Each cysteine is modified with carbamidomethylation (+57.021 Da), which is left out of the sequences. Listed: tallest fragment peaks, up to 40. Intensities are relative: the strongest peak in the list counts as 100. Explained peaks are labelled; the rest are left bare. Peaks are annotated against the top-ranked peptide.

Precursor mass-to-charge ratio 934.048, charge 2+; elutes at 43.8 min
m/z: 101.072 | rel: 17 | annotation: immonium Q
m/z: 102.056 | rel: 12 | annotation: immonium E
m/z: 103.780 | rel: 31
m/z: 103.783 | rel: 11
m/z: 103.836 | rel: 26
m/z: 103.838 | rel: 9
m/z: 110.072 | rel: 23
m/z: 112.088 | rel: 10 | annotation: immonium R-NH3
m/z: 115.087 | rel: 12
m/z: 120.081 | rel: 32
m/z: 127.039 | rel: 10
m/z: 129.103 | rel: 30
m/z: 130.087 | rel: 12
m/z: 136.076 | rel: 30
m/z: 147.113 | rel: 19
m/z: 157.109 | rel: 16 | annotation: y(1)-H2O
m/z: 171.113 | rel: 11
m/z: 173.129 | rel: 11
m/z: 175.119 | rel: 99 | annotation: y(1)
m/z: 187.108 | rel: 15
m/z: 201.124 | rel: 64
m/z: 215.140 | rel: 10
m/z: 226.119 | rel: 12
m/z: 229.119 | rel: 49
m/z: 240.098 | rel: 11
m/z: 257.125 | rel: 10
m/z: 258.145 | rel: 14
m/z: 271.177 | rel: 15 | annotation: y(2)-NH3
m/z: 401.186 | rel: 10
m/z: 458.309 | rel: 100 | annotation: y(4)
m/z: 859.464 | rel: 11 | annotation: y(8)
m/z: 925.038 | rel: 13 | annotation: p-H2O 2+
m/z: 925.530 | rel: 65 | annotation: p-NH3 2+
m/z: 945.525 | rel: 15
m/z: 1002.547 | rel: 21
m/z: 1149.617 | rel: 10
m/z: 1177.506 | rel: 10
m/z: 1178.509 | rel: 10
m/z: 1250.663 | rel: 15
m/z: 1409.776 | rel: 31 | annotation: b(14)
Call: RLVAGLLGVESAQDAVIR
How sure: 0.60
Other possibilities: something unlisted 0.40

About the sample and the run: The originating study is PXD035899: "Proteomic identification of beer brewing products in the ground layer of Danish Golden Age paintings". Canvas samples extracted in GuHCl/TCEP/CAA/Tris at 80°C, LysC then trypsin digestion, C18 stage-tip cleanup; nanoLC C18 77 min gradient, DDA on Q Exactive HF (pilot top12, main top10) or Q Exactive HF-X. Conditions of this sample: material: painting ground layer (canvas). enzyme=trypsin. The instrument was Q Exactive HF, and the fragmentation method was HCD.